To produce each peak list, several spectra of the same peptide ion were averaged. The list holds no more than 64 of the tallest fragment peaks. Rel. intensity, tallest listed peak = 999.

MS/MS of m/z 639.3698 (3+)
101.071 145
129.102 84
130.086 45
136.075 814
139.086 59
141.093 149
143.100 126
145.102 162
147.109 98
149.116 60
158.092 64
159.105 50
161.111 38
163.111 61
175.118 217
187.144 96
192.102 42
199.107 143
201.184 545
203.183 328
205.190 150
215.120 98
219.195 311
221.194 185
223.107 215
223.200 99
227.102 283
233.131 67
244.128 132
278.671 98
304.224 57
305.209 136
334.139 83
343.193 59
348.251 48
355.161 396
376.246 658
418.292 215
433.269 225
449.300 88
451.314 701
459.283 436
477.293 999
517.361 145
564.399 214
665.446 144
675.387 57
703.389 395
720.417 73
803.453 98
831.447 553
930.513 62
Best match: [+304.2054]-ATPEQVASYTLK[+304.2054] 99%
Elemental formula: C72[13C]14H142N20[15N]2O26
Calculated mass: 1915.0876 Da
Intensity explained: 59%
Protein: Fructose-bisphosphate aldolase 1, chloroplastic (FBA1, Q9SJU4)
Species: Arabidopsis thaliana
Interpreted peaks: 101.071 [Q immonium]; 136.075 [Y immonium]; 199.107 [internal TP]; 227.102 [internal PE]; 305.209 [tag ion]; 348.251 [a1]; 355.161 [internal PEQ]; 376.246 [b1]; 449.300 [a2]; 451.314 [y1]; 459.283 [b2-H2O]; 477.293 [b2]; 564.399 [y2]; 665.446 [y3]; 675.387 [a4]; 703.389 [b4]; 803.453 [a5]; 831.447 [b5]; 930.513 [b6]

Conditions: Source organism: Arabidopsis thaliana. Fragmentation technique: HCD.